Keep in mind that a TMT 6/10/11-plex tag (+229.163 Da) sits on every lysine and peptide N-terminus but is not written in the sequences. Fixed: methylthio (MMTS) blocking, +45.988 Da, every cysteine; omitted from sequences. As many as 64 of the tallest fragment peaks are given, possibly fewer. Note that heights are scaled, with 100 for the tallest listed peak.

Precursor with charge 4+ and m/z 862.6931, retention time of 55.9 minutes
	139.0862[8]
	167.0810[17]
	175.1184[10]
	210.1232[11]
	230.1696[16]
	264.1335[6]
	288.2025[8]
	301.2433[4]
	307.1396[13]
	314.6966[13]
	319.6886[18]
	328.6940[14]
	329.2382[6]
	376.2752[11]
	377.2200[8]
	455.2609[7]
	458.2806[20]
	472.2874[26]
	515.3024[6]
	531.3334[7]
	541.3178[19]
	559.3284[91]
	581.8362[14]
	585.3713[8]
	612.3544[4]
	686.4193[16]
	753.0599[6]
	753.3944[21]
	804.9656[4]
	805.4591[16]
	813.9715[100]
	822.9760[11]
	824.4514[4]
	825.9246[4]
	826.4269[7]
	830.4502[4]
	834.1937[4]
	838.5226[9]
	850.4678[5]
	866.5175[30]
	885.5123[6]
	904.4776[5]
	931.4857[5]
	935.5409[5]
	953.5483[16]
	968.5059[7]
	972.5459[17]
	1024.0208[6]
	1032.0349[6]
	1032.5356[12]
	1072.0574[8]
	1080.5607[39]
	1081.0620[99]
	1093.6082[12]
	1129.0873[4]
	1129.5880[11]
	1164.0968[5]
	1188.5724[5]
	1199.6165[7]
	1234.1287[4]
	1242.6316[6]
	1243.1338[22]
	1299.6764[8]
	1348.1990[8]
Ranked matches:
1. VETPPLSAS[+79.9663]PPQQRPPGPGTGDSAQTLPSLR [almost certain]
Mods: phosphorylation on S9
Elemental formula: C143[13C]4H241N41[15N]O51P
Error: +1.0 ppm
Intensity explained: 56%
Bonds covered: 16 of 30
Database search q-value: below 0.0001
From protein: TSC22 domain family protein 4 (Tsc22d4, Q9EQN3)
Order taken from the database: P4-L6, A8-S9, Q12-R14, P15-D22, A24-Q25, P28-S29
Marked peaks:
1081.0620	y21++ iso1
559.3284	b3
1080.5607	y21++
866.5175	b6
472.2874	y4
458.2806	b2
541.3178	b3-H2O
972.5459	y9
953.5483	b7
230.1696	intact tag
686.4193	y6
1093.6082	b9-H3PO4
1032.5356	y20++ iso1
175.1184	y1
838.5226	a6
288.2025	y2
585.3713	y5
455.2609	y4-NH3
531.3334	a3
826.4269	y17++ iso1
329.2382	b1
753.0599	y22+++
1242.6316	y25-H3PO4++
1032.0349	y20++
885.5123	y8
935.5409	b7-H2O
850.4678	b14-H3PO4++
301.2433	a1
825.9246	y17++
1129.0873	y22++

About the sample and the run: The sample is from Mus musculus. Sample conditions: strain: C57BL/6J; material: quadriceps muscle; extract: TiO2 phosphopeptide enrichment (acetyl-lysine flow-through); sex: male; mixed groups: young, aged, aged + Corylin, pooled reference. Enzyme: trypsin. Instrument of acquisition: Orbitrap Fusion Lumos.